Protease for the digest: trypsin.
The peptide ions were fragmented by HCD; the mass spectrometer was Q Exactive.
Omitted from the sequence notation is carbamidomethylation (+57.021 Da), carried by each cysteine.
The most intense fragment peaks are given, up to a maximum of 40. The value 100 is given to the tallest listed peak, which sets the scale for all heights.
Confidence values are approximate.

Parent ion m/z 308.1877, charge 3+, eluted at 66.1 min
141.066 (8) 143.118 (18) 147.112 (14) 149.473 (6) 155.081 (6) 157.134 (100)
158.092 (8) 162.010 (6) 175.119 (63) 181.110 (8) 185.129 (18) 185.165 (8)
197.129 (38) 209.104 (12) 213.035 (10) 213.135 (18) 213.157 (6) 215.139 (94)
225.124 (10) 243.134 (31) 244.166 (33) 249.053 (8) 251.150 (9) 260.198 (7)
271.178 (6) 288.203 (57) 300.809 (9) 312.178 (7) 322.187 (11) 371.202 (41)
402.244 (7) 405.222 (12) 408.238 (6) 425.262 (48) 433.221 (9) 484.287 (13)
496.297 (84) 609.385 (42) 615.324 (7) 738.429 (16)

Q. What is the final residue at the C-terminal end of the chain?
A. That is arginine (R).

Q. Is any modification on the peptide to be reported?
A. No, none.

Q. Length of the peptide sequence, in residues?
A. The peptide has 8 residues.

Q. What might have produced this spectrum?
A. ALELAHLR [almost certain, 99%]

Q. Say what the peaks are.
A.
m/z 175.119: y1
m/z 288.203: y2
m/z 425.262: y3
m/z 213.135: y3(2+)
m/z 496.297: y4
m/z 609.385: y5
m/z 738.429: y6
m/z 185.129: b2
m/z 158.092: y1-NH3
m/z 271.178: y2-NH3
m/z 408.238: y3-NH3
m/z 157.134: a2
m/z 181.110: internal AH-CO
m/z 209.104: internal AH
m/z 215.139: internal LE-CO
m/z 225.124: internal LE-H2O
m/z 243.134: internal LE
m/z 251.150: internal HL
m/z 322.187: internal LAH

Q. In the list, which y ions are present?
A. y1, y2, y3, y4, y5 and y6.

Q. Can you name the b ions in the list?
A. b2.

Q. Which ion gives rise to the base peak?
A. The identity of the m/z 157.134 peak is a2: the first 2 residues (AL), charge 1+, minus CO.